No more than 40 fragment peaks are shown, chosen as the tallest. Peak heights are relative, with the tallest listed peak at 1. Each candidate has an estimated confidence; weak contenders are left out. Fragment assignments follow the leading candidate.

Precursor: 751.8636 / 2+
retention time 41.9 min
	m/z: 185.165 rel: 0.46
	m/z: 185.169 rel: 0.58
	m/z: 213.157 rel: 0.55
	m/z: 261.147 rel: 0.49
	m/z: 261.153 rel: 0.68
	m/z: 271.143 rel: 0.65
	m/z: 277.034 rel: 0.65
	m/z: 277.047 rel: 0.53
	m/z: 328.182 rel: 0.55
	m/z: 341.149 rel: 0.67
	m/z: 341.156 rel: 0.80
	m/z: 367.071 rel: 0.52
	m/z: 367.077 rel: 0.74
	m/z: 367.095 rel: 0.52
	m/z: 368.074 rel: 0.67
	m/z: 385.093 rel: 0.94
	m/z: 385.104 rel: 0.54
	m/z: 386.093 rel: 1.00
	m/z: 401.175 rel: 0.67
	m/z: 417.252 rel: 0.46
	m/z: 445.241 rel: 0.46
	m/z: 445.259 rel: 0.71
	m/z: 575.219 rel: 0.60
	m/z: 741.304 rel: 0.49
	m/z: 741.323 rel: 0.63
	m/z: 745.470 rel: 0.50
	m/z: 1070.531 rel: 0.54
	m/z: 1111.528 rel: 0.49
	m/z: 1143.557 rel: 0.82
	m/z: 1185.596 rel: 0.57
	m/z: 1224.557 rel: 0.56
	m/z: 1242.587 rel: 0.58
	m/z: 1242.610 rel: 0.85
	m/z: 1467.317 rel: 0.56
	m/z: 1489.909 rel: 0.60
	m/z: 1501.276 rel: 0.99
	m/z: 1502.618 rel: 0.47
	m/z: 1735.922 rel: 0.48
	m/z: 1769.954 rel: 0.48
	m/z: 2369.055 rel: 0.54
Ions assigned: 261.147 y2 +IE, 213.157 b2 +VI, 328.182 b3 +D, 1242.587 b11, 1224.557 b11-H2O, 185.165 a2
Assignment: VIDIEDDLDDVIE, fairly high
Modified residues: none
Molecular formula: C64H103N13O28
Monoisotopic mass: 1501.7035 Da
Mass error: +6.0 ppm
Intensity explained: 13%
Bond coverage: 3 of 12
Protein match: Calnexin (CANX, P27824)
Protein's organism: Homo sapiens
Residues the ladder does not order: V1-I2, I4-V11, I12-E13

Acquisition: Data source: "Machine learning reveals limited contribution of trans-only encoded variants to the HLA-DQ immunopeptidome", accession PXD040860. Sample from Homo sapiens. Conditions of this sample: run type: fraction series; strain: IHW09063; material: HLA-homozygous B lymphoblastoid cells; medium: RPMI with 15% fetal bovine serum and sodium pyruvate; extract: HLA-DQ-bound peptides (SPVL3 antibody affinity eluate); fraction: RP-HPLC fraction 25. Was there a digestion step? No, the peptides were measured without protease treatment. Acquisition instrument: TripleTOF 5600.